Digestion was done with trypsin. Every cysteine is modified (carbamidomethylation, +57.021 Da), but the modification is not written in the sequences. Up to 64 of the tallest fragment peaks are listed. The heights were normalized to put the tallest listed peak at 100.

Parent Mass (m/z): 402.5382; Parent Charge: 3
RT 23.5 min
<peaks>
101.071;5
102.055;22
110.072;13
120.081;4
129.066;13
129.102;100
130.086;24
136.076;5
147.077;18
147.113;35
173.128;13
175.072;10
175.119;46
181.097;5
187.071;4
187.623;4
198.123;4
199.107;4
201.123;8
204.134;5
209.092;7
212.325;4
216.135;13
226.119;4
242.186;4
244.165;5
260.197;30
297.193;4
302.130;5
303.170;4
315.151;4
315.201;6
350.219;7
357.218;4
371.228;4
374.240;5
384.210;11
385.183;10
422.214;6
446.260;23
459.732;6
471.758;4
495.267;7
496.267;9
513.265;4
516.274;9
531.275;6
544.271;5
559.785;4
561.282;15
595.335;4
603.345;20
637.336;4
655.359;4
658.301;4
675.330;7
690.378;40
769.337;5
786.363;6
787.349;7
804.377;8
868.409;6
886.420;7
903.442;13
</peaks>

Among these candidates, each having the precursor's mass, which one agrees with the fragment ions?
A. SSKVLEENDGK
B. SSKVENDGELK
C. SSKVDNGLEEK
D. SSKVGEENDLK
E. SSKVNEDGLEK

Answer: B, SSKVENDGELK. Compare the matched b and y ions: 8 for A, 12 for B, 7 for C, 8 for D and 9 for E.

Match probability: 99%
Identified fragments:
102.055: imm(E)
129.102: y1-18
130.086: y1-17
147.077: a2
147.113: y1
175.072: b2
242.186: y2-18
260.197: y2
297.193: SKV-18 internal
303.170: b3
315.201: SKV internal
371.228: y3-18
446.260: y4
513.265: b5-18
516.274: y9^2
531.275: b5
544.271: y5-17
559.785: y10^2
561.282: y5
658.301: y6-17
675.330: y6
786.363: y7-18
787.349: y7-17
804.377: y7
886.420: y8-17
903.442: y8